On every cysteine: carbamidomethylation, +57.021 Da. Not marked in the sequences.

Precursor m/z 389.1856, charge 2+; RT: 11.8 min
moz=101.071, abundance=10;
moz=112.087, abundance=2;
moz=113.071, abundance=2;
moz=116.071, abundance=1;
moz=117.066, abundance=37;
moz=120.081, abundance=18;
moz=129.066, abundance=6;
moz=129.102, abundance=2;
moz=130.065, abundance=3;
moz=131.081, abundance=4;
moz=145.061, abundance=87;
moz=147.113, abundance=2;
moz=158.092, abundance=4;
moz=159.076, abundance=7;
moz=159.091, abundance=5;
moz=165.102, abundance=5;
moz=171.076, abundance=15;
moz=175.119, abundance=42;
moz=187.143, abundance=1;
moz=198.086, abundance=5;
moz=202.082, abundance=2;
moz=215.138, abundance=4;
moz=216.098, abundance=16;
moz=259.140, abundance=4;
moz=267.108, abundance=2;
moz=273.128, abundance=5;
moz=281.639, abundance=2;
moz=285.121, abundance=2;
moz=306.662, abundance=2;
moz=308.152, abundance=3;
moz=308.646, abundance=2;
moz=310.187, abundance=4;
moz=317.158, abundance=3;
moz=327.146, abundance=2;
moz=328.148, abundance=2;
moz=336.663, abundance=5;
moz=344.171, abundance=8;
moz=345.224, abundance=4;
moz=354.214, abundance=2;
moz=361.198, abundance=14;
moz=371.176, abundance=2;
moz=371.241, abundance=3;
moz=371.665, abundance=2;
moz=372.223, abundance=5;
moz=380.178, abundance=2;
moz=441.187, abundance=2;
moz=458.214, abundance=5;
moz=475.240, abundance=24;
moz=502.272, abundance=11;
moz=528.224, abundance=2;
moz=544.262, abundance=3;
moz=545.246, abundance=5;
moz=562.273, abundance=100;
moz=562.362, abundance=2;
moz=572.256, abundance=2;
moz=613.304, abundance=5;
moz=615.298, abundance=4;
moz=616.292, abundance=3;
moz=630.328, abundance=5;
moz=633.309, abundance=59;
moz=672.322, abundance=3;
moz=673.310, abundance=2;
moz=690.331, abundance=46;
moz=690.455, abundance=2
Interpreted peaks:
101.07  int GA-CO
112.09  Imm-R-NH3
117.07  a2
129.07  int GA
131.08  int AS-CO
145.06  b2
158.09  y1-NH3
159.08  int AS
159.09  Imm-W
175.12  y1
198.09  b3-H2O
202.08  int SN
216.10  b3
273.13  y4-NH3 2+
281.64  y4 2+
285.12  b4-H2O
308.15  y5-H2O 2+
308.65  y5-NH3 2+
317.16  y5 2+
336.66  y6-H2O 2+
344.17  y2-NH3
361.20  y2
380.18  precursor-H2O 2+
458.21  y3-NH3
475.24  y3
544.26  y4-H2O
545.25  y4-NH3
562.27  y4
615.30  y5-H2O
633.31  y5
672.32  y6-H2O
673.31  y6-NH3
690.33  y6
Putative IDs:
#1 SGASNWR, 99%
Precursor error: +0.1 ppm
Matched intensity: 81%
Bond coverage: 6 of 6
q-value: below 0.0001
Taxon: Marchantia polymorpha
Observed mass: 776.357 Da
Order taken from the database: none

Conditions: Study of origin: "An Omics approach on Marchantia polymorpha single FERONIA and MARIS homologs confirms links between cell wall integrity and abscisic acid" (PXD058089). Organism: Marchantia polymorpha. Recorded for this sample: run type: fraction series; material: thallus with rhizoids; pooled conditions: Tak-1, Tak-2, Mpfer-1, Mpmri-1; extract: strong cation exchange fractionation; fraction: SCX fraction 8. Digest: trypsin. The measurements used Q Exactive Plus as the mass spectrometer and HCD for fragmentation.